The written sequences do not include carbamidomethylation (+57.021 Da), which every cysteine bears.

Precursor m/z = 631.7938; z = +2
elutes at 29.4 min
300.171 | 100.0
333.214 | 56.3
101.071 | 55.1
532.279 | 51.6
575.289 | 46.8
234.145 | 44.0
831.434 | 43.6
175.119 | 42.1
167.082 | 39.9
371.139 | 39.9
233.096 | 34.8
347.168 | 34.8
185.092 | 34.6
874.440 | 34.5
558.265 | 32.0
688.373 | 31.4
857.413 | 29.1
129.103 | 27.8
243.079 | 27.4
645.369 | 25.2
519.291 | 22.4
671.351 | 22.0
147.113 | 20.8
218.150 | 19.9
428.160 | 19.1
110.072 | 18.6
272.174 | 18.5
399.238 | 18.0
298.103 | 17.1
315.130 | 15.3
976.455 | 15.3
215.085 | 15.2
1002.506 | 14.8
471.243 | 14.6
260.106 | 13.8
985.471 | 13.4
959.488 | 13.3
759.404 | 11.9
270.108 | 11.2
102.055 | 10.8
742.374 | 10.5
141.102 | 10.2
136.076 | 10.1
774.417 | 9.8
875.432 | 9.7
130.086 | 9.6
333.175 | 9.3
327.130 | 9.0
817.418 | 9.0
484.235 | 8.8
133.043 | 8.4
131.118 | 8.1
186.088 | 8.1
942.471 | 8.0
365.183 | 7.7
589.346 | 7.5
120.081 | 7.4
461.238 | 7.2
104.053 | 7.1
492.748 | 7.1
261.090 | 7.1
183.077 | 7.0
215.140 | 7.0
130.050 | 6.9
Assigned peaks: 175.119 (y1+), 347.168 (y3+), 575.289 (y5+), 688.373 (y6+), 817.418 (y7+), 874.440 (y8+), 1002.506 (y9+), 261.090 (b2+), 558.265 (y5-NH3+), 671.351 (y6-NH3+), 857.413 (y8-NH3+), 985.471 (y9-NH3+), 492.748 (y9-H2O++), 243.079 (b2-H2O+), 371.139 (b3-H2O+), 428.160 (b4-H2O+), 102.055 (a1+), 233.096 (a2+), 315.130 (int(QGE)), 399.238 (int(LGK[Carbamyl]G)), 101.071 (imm. Q), 104.053 (imm. M)
Hits: {"EMQGELGK[Carbamyl]GDR": 0.90}
Calculated monoisotopic mass: 1261.5721 Da | Precursor mass error: +0.7 ppm | Explained intensity: 41% | Backbone bonds with an ion: 7 of 10 | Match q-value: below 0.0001 | Precursor neutral mass: 1261.573 Da | Stretches of unproven order: E1-M2, G7-K8, G9-D10

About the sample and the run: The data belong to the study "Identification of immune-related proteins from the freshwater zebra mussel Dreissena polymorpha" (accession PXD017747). The biological material was derived from Dreissena polymorpha. Enzyme: trypsin. The mass spectrometer used for acquisition was Q Exactive HF.